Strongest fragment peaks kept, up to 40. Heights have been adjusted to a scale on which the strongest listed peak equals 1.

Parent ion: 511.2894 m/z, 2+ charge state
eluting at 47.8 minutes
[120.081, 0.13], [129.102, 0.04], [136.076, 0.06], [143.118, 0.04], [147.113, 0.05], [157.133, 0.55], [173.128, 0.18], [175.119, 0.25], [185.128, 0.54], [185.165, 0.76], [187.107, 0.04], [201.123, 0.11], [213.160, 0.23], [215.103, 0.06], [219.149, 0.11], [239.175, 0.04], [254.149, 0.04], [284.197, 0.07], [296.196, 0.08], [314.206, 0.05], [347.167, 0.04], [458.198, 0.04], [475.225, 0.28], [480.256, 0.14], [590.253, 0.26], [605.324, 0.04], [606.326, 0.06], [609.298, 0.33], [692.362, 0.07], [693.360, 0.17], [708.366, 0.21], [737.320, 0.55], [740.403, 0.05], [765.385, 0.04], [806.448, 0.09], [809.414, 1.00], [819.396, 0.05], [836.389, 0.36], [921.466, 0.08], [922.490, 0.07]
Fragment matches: 136.076 -> imm. Y; 173.128 -> internal TV-CO; 175.119 -> y1; 185.165 -> a2; 201.123 -> internal TV; 213.160 -> b2; 296.196 -> b3-H2O; 314.206 -> b3; 480.256 -> y4; 609.298 -> y5; 708.366 -> y6; 809.414 -> y7; 922.490 -> y8
Best hit: VITVEYAAR
Assignment confidence: 0.99
Error: +3.8 ppm
Intensity explained: 47%
Cleavages seen: 6 of 8
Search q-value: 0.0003
Precursor neutral mass: 1020.564 Da
Probably co-isolated: ALVFDQGDR [z=2] - 185.128 -> b2; 284.197 -> b3; 347.167 -> y3; 475.225 -> y4; 590.253 -> y5; 737.320 -> y6; 836.389 -> y7

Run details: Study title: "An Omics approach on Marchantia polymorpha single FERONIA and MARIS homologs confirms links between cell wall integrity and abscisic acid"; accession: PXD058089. Organism: Marchantia polymorpha. Conditions of this sample: run type: fraction series; material: thallus with rhizoids; pooled conditions: Tak-1, Tak-2, Mpfer-1, Mpmri-1; extract: strong cation exchange fractionation; fraction: SCX fraction 5. The proteins were cleaved with trypsin. Mass spectrometer Q Exactive Plus, fragmentation HCD.